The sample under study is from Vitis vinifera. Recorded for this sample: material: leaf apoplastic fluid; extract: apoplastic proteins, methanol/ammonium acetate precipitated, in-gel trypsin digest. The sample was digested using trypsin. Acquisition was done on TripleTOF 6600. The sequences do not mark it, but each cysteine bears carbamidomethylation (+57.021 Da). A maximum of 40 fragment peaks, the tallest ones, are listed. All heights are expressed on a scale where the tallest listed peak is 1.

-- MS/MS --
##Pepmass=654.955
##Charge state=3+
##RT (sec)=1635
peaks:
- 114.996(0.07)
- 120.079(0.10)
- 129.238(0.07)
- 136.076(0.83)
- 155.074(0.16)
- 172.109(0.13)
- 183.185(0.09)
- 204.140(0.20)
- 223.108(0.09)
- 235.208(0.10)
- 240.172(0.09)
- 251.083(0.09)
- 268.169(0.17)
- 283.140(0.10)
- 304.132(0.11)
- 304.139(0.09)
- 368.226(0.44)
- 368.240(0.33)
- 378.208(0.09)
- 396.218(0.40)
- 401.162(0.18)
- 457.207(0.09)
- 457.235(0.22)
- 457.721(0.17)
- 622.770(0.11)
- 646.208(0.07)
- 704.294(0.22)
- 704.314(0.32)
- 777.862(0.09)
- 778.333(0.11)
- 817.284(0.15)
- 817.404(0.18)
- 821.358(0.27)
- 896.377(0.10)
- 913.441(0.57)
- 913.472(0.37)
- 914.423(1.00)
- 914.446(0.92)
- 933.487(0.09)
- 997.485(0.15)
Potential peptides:
* GTYSFYCSPHQGAGM[+15.9949]VGK | 0.90
Modifications: oxidation on M15
Chemical formula: C85H123N23O27S2
Calculated mass: 1961.8400 Da
Matched intensity: 25%
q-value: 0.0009
Precursor neutral mass: 1961.843 Da
Peak annotations: 120.079 imm F, 136.076 imm Y, 204.140 y2, 304.132 b3-H2O, 622.770 y12++, 704.314 y13++, 777.862 y14++, 821.358 y15++, 933.487 y10-CH4SO, 997.485 y10